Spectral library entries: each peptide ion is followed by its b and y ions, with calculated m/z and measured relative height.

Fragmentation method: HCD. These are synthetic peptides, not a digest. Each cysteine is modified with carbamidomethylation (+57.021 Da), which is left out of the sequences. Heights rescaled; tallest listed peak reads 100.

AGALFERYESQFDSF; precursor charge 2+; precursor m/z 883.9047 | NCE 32
129.066(19) "b2"|166.086(69) "y1"
200.103(84) "b3"|253.118(100) "y2"
313.187(24) "b4"|368.145(9) "y3"
373.203(1) "b7(2+)"|454.735(1) "b8(2+)"
460.255(9) "b5"|515.214(8) "y4"
519.256(7) "b9(2+)"|562.772(6) "b10(2+)"
589.298(2) "b6"|626.801(5) "b11(2+)"
643.272(2) "y5"|700.336(3) "b12(2+)"
730.304(2) "y6"|745.399(29) "b7"
757.849(1) "b13(2+)"|908.462(13) "b8"
1037.505(68) "b9"|1124.537(34) "b10"
1178.511(8) "y9"|1252.596(62) "b11"
1307.554(13) "y10"|1399.664(19) "b12"
1454.622(20) "y11"|1514.691(33) "b13"
1567.706(3) "y12"|1601.723(2) "b14"

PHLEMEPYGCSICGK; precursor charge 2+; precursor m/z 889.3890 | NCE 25
235.119(100) "b2"|348.203(24) "b3"
364.165(12) "y3"|477.246(26) "b4"
477.249(26) "y4"|608.286(12) "b5"
737.329(59) "b6"|840.863(43) "y14(2+)"
1041.449(99) "y9"|1170.492(28) "y10"
1430.575(13) "y12"

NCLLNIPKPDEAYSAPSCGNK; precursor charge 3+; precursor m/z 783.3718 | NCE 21
147.113(1) "y1"|275.081(25) "b2"
318.177(3) "y3"|331.650(14) "y6(2+)"
367.169(5) "y7(2+)"|388.165(20) "b3"
410.685(3) "y8(2+)"|478.208(2) "y4"
492.216(10) "y9(2+)"|501.249(24) "b4"
565.240(3) "y5"|615.292(8) "b5"
647.827(2) "b11(2+)"|662.293(89) "y6"
683.345(16) "b12(2+)"|698.296(10) "y13(2+)"
728.376(31) "b6"|733.330(22) "y7"
762.343(6) "y14(2+)"|764.877(17) "b13(2+)"
808.393(12) "b14(2+)"|810.870(100) "y15(2+)"
820.362(51) "y8"|825.429(2) "b7"
843.911(13) "b15(2+)"|867.412(23) "y16(2+)"
924.433(67) "y17(2+)"|980.975(39) "y18(2+)"
983.425(14) "y9"|1037.517(15) "y19(2+)"
1054.462(3) "y10"|1365.683(6) "b12"
1395.584(5) "y13"|1528.746(2) "b13"
1686.816(2) "b15"

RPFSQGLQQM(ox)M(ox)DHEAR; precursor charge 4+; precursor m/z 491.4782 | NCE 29
175.119(8) "y1"|246.156(19) "y2"
254.161(22) "b2"|256.632(1) "y4(2+)"
308.664(1) "b5(2+)"|337.174(16) "b6(2+)"
375.199(12) "y3"|387.664(5) "y6(2+)"
393.162(2) "y9(3+)"|393.716(6) "b7(2+)"
401.230(21) "b3"|461.181(13) "y7(2+)"
488.262(17) "b4"|512.258(19) "y4"
525.211(15) "y8(2+)"|589.240(18) "y9(2+)"
616.320(16) "b5"|627.284(9) "y5"
645.782(5) "y10(2+)"|673.342(100) "b6"
774.320(5) "y6"|786.426(18) "b7"
914.484(2) "b8"|921.355(7) "y7"
1049.414(2) "y8"

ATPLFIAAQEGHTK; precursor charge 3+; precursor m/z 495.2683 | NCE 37
147.113(13) "y1"|173.092(67) "b2"
193.113(2) "y3(2+)"|221.624(3) "y4(2+)"
248.160(30) "y2"|270.145(1) "b3"
350.175(4) "y6(2+)"|383.229(2) "b4"
385.219(30) "y3"|385.693(6) "y7(2+)"
421.212(6) "y8(2+)"|442.241(65) "y4"
477.754(5) "y9(2+)"|530.297(2) "b5"
551.288(3) "y10(2+)"|571.283(64) "y5"
607.830(1) "y11(2+)"|656.356(1) "y12(2+)"
699.342(25) "y6"|770.379(53) "y7"
841.416(100) "y8"|954.500(35) "y9"
1101.569(31) "y10"|1214.653(7) "y11"

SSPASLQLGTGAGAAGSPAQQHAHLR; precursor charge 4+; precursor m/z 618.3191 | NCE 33
175.071(19) "b2"|175.119(17) "y1"
272.124(3) "b3"|288.203(9) "y2"
317.183(2) "y5(2+)"|343.161(6) "b4"
353.193(6) "y9(3+)"|382.204(5) "y10(3+)"
424.890(2) "y12(3+)"|425.262(14) "y3"
430.193(4) "b5"|445.241(3) "y7(2+)"
491.255(4) "y15(3+)"|496.299(18) "y4"
510.262(4) "y16(3+)"|529.286(100) "y9(2+)"
543.277(7) "b6"|572.802(24) "y10(2+)"
601.313(94) "y11(2+)"|633.358(22) "y5"
636.831(80) "y12(2+)"|671.336(8) "b7"
672.350(25) "y13(2+)"|700.861(67) "y14(2+)"
736.379(14) "y15(2+)"|761.417(16) "y6"
764.890(18) "y16(2+)"|766.052(3) "b25(3+)"
784.420(4) "b8"|815.414(10) "y17(2+)"
841.441(3) "b9"|843.925(15) "y18(2+)"
889.475(7) "y7"|900.467(7) "y19(2+)"
960.512(6) "y8"|1057.565(25) "y9"
1201.619(8) "y11"|1272.656(3) "y12"

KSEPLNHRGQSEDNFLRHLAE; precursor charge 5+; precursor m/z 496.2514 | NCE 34
148.060(100) "y1"|173.092(3) "b3(2+)"
216.134(4) "b2"|219.098(51) "y2"
235.124(1) "y4(2+)"|321.510(1) "b8(3+)"
332.182(3) "y3"|335.182(1) "b6(2+)"
345.177(19) "b3"|369.716(1) "y6(2+)"
383.204(1) "b10(3+)"|412.214(2) "b11(3+)"
442.230(16) "b4"|455.229(2) "b12(3+)"
469.241(3) "y4"|493.571(9) "b13(3+)"
500.272(4) "y8(2+)"|531.585(11) "b14(3+)"
555.314(5) "b5"|557.786(4) "y9(2+)"
557.945(3) "y14(3+)"|574.302(1) "b10(2+)"
580.608(1) "b15(3+)"|603.631(7) "y15(3+)"
618.303(1) "b16(3+)"|622.307(2) "y10(2+)"
625.342(9) "y5"|641.645(11) "y16(3+)"
665.823(2) "y11(2+)"|669.357(2) "b6"
670.336(22) "b17(3+)"|679.340(3) "y17(3+)"
682.339(2) "b12(2+)"|711.691(12) "y18(3+)"
716.023(16) "b18(3+)"|738.426(6) "y6"
739.853(9) "b13(2+)"|796.874(12) "b14(2+)"
836.414(1) "y14(2+)"|885.494(1) "y7"
904.943(1) "y15(2+)"|926.950(1) "b16(2+)"
961.964(2) "y16(2+)"|999.537(1) "y8"
1005.001(2) "b17(2+)"